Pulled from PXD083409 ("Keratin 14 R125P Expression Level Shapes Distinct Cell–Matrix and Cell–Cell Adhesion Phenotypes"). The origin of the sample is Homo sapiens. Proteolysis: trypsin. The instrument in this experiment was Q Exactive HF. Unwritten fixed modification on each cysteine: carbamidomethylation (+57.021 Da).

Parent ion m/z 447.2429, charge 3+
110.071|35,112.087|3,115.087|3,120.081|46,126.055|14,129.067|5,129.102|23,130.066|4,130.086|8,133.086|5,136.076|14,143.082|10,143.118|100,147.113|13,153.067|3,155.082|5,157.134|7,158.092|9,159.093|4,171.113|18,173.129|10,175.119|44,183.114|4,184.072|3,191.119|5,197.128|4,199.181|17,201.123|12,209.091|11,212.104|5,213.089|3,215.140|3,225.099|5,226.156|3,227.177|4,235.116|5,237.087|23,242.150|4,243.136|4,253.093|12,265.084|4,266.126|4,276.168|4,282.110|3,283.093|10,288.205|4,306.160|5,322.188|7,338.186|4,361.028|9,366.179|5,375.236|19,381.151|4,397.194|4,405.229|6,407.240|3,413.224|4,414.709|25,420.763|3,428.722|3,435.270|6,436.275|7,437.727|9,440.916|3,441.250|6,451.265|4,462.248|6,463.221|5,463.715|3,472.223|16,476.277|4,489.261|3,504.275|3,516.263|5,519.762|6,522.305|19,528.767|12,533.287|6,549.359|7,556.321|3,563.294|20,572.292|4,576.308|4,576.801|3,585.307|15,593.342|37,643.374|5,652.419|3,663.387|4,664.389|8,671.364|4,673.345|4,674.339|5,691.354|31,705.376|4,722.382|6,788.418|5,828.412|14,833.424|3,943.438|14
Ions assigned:
143.118	a2
175.119	y1
110.071	immonium H
691.354	y5
414.709	y6²⁺
563.294	y4
171.113	b2
199.181	int. IL-CO
472.223	y7²⁺
585.307	y9²⁺
943.438	y7
828.412	y6
528.767	y8²⁺
253.093	int. DH
158.092	y1-NH3
462.248	y3
519.762	y8-H2O²⁺
225.099	int. DH-CO
463.221	y7-H2O²⁺
366.179	int. LDH
159.093	immonium W
227.177	int. IL
576.308	y9-H2O²⁺
266.126	int. HQ
381.151	int. DHQ
673.345	y5-H2O
276.168	y2
463.715	y7-NH3²⁺
112.087	immonium R-NH3
Best candidate: GILLDHQTWTR
P(correct): 99%
Other candidates: -
Intensity explained: 46%
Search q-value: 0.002
Organism: Homo sapiens
Peptide ends: one end was not made by the enzyme
Residues the ladder does not order: G1-I2